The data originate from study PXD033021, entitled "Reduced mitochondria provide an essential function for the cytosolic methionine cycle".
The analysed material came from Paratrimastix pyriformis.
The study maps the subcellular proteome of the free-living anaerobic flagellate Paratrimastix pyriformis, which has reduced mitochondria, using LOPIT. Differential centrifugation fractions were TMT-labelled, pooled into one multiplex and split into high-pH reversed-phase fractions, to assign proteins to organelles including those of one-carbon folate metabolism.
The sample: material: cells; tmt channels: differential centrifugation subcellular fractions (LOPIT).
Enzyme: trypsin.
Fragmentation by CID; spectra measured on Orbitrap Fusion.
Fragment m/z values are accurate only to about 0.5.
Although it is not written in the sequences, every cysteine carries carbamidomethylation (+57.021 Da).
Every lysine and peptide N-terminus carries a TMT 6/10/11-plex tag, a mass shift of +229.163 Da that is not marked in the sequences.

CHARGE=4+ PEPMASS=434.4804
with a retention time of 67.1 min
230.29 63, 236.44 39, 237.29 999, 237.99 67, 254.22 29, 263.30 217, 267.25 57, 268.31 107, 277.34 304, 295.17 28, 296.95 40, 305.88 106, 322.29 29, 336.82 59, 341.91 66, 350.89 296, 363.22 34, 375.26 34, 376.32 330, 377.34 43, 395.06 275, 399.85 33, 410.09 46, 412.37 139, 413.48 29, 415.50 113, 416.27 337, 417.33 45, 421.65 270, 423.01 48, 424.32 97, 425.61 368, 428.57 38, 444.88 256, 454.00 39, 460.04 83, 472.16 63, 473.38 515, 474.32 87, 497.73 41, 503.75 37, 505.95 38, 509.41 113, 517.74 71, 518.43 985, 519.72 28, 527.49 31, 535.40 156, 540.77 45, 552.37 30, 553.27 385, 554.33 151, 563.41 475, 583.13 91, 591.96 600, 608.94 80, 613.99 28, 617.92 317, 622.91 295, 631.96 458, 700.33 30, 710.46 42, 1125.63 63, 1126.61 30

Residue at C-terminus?
Lysine, K.

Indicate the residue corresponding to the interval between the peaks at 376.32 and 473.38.
Gap of 97.06 observed, consistent with residue mass 97.05 for proline (P).

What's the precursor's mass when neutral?
That works out to 1733.892 Da: (m/z − 1.00728) × 4.

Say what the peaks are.
237.29 y2²⁺, 277.34 b3²⁺, 305.88 y3²⁺, 350.89 b4²⁺, 363.22 y4²⁺, 376.32 y1, 377.34 y1+i, 395.06 y7³⁺, 415.50 b5-H2O²⁺, 416.27 b2, 417.33 b2+i, 421.65 b8³⁺, 424.32 b5²⁺, 444.88 y5²⁺, 473.38 y2, 474.32 y2+i, 505.95 b6²⁺, 509.41 y6-H2O²⁺, 518.43 y6²⁺, 535.40 b3-H2O, 553.27 b3, 554.33 b3+i, 563.41 b7²⁺, 591.96 y7²⁺, 622.91 b8-H2O²⁺, 631.96 b8²⁺, 700.33 b4, 1125.63 b7, 1126.61 b7+i

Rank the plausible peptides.
- ADHFFYDHPK, 99%

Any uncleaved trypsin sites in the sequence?
Missed cleavages: none.

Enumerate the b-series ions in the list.
b2, b3, b4, b5, b6, b7 and b8.

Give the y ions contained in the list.
y1, y2, y3, y4, y5, y6 and y7.

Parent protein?
Beta-ketoacyl synthase (PAPYR_159, A0ABQ8UV11), residues 234 to 243.